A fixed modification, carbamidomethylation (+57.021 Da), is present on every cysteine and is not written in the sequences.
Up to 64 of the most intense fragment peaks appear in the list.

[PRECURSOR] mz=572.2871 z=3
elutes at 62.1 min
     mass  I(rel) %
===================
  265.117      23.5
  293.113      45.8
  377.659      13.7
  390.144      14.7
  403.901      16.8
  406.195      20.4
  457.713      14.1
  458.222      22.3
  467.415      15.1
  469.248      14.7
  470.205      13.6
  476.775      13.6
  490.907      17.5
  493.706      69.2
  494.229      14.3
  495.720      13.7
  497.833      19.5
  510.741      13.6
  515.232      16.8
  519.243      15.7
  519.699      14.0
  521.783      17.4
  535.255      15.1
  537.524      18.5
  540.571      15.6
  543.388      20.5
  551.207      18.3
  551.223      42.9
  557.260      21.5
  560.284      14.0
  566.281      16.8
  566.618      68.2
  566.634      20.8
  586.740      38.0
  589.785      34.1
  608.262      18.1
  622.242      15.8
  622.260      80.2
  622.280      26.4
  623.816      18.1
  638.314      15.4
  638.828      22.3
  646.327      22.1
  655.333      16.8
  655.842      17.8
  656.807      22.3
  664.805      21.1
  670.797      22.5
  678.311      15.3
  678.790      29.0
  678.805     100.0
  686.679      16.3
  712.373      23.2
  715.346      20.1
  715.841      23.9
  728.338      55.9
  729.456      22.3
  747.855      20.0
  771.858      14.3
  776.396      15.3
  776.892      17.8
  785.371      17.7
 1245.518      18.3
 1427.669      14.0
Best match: YEILQSVDDAAIVIK plus a calcium ion in place of two protons (+37.947 Da), site not determined, probability 30%
Fragment assignments: 543.388 -> y5; 729.456 -> y7; 655.333 -> y12++; 776.396 -> y14++; 293.113 -> b2; 406.195 -> b3; 589.785 -> y11-H2O++; 646.327 -> y12-H2O++; 265.117 -> a2; 566.281 -> p-H2O+++; 566.618 -> p-NH3+++; 776.892 -> y14++ isotope

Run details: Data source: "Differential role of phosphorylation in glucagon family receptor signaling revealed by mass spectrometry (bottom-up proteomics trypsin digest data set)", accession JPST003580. Material from Homo sapiens was analysed. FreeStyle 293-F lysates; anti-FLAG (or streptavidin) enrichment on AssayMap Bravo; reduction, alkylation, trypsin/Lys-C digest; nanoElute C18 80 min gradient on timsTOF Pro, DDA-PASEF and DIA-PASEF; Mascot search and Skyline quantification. Digestion protease: trypsin.